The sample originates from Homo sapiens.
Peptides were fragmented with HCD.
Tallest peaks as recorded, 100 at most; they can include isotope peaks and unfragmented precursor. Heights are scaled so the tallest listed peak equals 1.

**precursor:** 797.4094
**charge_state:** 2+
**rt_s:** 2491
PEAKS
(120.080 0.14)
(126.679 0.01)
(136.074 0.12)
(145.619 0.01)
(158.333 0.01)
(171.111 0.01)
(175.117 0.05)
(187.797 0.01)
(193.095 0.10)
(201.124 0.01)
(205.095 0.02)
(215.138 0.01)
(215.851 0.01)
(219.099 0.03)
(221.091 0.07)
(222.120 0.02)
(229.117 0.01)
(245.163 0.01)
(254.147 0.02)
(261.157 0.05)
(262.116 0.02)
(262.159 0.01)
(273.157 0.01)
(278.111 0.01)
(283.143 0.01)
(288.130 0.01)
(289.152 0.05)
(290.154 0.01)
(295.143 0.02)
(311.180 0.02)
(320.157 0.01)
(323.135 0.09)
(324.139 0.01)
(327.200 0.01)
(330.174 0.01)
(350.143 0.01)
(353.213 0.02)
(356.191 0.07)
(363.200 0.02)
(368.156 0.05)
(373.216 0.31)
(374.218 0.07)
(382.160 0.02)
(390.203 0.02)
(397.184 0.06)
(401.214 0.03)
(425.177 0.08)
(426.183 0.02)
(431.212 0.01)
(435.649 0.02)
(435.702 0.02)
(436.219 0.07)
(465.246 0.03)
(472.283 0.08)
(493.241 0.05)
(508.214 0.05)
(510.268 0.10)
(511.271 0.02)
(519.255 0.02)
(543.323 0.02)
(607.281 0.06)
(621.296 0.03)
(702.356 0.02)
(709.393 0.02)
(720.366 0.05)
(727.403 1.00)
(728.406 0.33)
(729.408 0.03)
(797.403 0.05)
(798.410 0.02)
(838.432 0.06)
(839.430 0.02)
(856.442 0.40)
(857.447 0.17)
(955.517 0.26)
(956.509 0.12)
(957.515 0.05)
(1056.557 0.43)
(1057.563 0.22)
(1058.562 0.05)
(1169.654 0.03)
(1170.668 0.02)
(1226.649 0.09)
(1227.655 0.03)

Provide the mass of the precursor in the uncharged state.
Taking the proton mass 1.00728 off the m/z and then multiplying by 2 gives 1592.804 Da.

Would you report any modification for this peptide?
No, none.

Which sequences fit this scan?
GYFGLTVEPSAVPTR (99%)

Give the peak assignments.
- 120.080: imm F
- 136.074: imm Y
- 171.111: int. GL
- 175.117: y1
- 193.095: a2
- 201.124: int. TV
- 205.095: int. FG
- 215.138: int. LT
- 221.091: b2
- 229.117: int. VE
- 350.143: b3-H2O
- 356.191: y3-NH3
- 368.156: b3
- 373.216: y3
- 374.218: y3 iso1
- 397.184: a4
- 425.177: b4
- 426.183: b4 iso1
- 472.283: y4
- 543.323: y5
- 621.296: b6-H2O
- 709.393: y7-H2O
- 720.366: b7-H2O
- 727.403: y7
- 728.406: y7 iso1
- 729.408: y7 iso2
- 838.432: y8-H2O
- 839.430: y8-H2O iso1
- 856.442: y8
- 857.447: y8 iso1
- 955.517: y9
- 1056.557: y10
- 1057.563: y10 iso1
- 1058.562: y10 iso2
- 1226.649: y12
- 1227.655: y12 iso1

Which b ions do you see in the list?
b2, b3 and b4.

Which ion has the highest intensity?
m/z 727.403: y7, the last 7 residues (PSAVPTR), charge 1+.

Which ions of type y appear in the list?
y1, y3, y4, y5, y7, y8, y9, y10 and y12.

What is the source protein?
Heat shock transcription factor, Y-linked (HSFY1, Q96LI6), residues 334 to 348.